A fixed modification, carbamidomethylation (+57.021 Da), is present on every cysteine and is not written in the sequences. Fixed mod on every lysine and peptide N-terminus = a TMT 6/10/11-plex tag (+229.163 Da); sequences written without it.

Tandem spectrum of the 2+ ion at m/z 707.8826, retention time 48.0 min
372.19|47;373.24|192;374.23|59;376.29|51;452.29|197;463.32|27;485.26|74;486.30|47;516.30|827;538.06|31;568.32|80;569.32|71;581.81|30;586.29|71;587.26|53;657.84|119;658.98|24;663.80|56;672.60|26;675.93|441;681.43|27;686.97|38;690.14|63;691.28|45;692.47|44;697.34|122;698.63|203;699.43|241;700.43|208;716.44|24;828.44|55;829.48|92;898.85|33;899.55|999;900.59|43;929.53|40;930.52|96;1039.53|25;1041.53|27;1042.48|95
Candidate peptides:
#1 QIEALDPPM[+15.9949]R, 0.30
Assignments:
ion	m/z
y4	516.30
b6	899.55
y9-H2O	1039.53
prec-H2O²⁺	698.63
b6 M+1	900.59

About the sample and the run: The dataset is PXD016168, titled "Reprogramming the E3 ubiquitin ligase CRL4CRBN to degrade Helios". The specimen is from Homo sapiens. Recorded for this sample: run type: fraction series; strain: Jurkat; material: cells; health: T-cell acute lymphoblastic leukemia cell line; time: 4 hours; tmt channels: vehicle (DMSO) x3, ALV1 1 µM, ALV2 1 µM; fraction: 9. Enzymatic digestion was performed using trypsin. Instrument and fragmentation method: Orbitrap Fusion Lumos, CID. MS2 resolution: low (0.5 m/z tolerance).